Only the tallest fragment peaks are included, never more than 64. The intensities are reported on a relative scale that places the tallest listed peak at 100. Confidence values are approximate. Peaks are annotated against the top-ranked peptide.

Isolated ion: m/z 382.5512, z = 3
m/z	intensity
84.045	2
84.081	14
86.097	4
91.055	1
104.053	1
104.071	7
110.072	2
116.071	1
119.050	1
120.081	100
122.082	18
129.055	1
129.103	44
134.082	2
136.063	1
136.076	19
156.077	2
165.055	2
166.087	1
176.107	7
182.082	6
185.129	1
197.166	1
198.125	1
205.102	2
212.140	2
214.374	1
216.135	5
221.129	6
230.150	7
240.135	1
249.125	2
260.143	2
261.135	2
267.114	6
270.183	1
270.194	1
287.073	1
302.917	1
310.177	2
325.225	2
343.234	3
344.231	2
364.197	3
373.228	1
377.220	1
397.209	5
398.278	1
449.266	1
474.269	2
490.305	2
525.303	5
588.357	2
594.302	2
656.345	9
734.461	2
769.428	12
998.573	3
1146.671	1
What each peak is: 84.081 = K-NH3 immonium, 86.097 = L/I immonium, 104.053 = M immonium, 120.081 = F immonium, 136.076 = Y immonium, 182.082 = y1, 198.125 = internal-KS-H2O, 212.140 = internal-TK-H2O, 216.135 = internal-KS, 221.129 = a2, 230.150 = internal-TK, 249.125 = b2, 260.143 = internal-MK, 310.177 = y2, 325.225 = internal-TKI-H2O, 343.234 = internal-TKI, 344.231 = internal-KSK, 373.228 = internal-KIM, 377.220 = b3, 397.209 = y3, 449.266 = y7²⁺, 474.269 = b8-NH3²⁺, 490.305 = b4, 525.303 = y4, 656.345 = y5, 769.428 = y6, 998.573 = y8
Candidates, best first: {"FTKIMKSKY": "99%"}
PTMs: none | Chemical formula: C54H88N12O13S | Precursor mass error: +0.3 ppm | Matched intensity: 64% | Backbone bonds with an ion: 8 of 8 | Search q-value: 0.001 | Source protein: Phospholipase D1 (PLD1, Q13393) | Residues: 703-711 | Organism: Homo sapiens

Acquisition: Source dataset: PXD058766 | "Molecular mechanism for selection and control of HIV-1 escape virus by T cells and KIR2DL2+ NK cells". The study covers Homo sapiens and Human immunodeficiency virus 1. Conditions of this sample: strain: CD4.221-C*12:02; material: B lymphoblastoid cells; treatment: HIV-1 NL4-3 PolV472A infection; genotype: virus Pol V472A mutant; time: 3 days post infection; extract: HLA class I peptides (W6/32 immunoprecipitation); fraction: odd fraction pool. These peptides were analyzed without prior protease digestion. Acquisition instrument: Q Exactive HF.